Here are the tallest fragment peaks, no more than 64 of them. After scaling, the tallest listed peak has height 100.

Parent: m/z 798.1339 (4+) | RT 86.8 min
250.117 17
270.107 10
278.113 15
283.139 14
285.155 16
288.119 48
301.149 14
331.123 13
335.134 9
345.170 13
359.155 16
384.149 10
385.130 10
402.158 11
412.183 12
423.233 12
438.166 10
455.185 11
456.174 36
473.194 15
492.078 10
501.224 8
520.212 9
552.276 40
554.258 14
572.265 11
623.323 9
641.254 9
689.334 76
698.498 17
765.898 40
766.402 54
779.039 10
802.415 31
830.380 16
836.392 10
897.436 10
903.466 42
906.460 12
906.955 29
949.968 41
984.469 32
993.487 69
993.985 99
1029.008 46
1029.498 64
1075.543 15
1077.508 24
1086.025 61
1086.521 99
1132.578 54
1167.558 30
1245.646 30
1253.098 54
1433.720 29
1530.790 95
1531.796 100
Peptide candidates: {"VNSEAALGNYNASSGSHPSTLGTATLHETFR": "secure"}
Mods: none; Formula: C135H209N41O49; Calculated mass: 3188.5123 Da; Precursor error: -1.8 ppm; Intensity explained: 89%; Cleavages seen: 20 of 30; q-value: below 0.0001; Protein match: fructose-bisphosphate aldolase (CHLRE_02g093450v5, A8I9H5); Protein positions: 327-357; Stretches of unproven order: V1-S3, E4-A5, G8-N9, G15-H17, S19-T20, T23-A24, T29-R31
Fragment annotation: 423.233 (y(3)), 552.276 (y(4)), 689.334 (y(5)), 345.170 (y(5)++), 802.415 (y(6)), 903.466 (y(7)), 1075.543 (y(9)), 1132.578 (y(10)), 1245.646 (y(11)), 623.323 (y(11)++), 1433.720 (y(13)), 1530.790 (y(14)), 765.898 (y(14)++), 906.460 (y(17)++), 949.968 (y(18)++), 993.487 (y(19)++), 1029.008 (y(20)++), 1086.025 (y(21)++), 1167.558 (y(22)++), 1253.098 (y(24)++), 301.149 (b(3)), 501.224 (b(5)), 572.265 (b(6)), 830.380 (b(17)++), 1029.498 (b(21)++), 897.436 (y(17)-H2O++), 984.469 (y(19)-H2O++), 1077.508 (y(21)-NH3++), 283.139 (b(3)-H2O), 412.183 (b(4)-H2O), 554.258 (b(6)-H2O), 250.117 (NY-CO internal), 270.107 (SEA-H2O internal), 278.113 (NY internal), 285.155 (LGN internal), 288.119 (SEA internal), 331.123 (NSE internal), 335.134 (GNY internal), 359.155 (SEAA internal), 402.158 (NSEA internal), 766.402 (y(14)++ isotope), 993.985 (y(19)++ isotope), 1086.521 (y(21)++ isotope), 1531.796 (y(14) isotope)

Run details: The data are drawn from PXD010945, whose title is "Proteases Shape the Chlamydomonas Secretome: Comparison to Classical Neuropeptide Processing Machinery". Sample organism: Chlamydomonas reinhardtii. Soluble secretome of mating Chlamydomonas reinhardtii gametes (plus and minus mixed) was analysed to find proteases and cleaved extracellular matrix proteins such as pherophorins. Proteins were fractionated by SDS-PAGE gel slices and identified by LC-MS/MS. Runs are replicate secretome preparations without a comparison between conditions. Proteins were subjected to digestion with trypsin. Data acquired on Orbitrap Fusion.